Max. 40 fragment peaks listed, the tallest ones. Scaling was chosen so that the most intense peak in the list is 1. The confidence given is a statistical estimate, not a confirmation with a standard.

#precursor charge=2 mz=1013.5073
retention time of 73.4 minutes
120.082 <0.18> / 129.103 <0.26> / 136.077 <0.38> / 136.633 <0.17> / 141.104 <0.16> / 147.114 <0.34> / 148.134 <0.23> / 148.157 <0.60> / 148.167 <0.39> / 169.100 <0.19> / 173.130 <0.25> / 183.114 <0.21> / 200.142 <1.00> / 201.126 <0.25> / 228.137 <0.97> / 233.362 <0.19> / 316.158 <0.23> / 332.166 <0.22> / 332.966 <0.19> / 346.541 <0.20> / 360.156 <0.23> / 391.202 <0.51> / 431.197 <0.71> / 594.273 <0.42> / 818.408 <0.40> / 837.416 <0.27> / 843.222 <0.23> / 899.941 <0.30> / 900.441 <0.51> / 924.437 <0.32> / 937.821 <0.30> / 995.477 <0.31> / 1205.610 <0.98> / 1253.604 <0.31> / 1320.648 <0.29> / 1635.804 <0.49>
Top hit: NIYPAFDPLASSSSSVNEK [90%]
Mods: none
Precursor error: +15.3 ppm
Explained intensity: 65%
Cleavages seen: 7 of 18
Marked peaks: 147.114 = y1+, 924.437 = y9+, 995.477 = y10+, 1205.610 = y12+, 1320.648 = y13+, 1635.804 = y16+, 818.408 = y16++, 899.941 = y17++, 228.137 = b2+, 391.202 = b3+, 129.103 = y1-H2O+, 900.441 = b8-H2O+, 200.142 = a2+, 141.104 = internal PA-CO, 169.100 = internal PA, 332.166 = internal YPA, 431.197 = internal PAFD, 120.082 = immonium F, 136.077 = immonium Y

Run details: Proteins were subjected to digestion with trypsin. MS2 spectra: HCD, acquired on Orbitrap Fusion.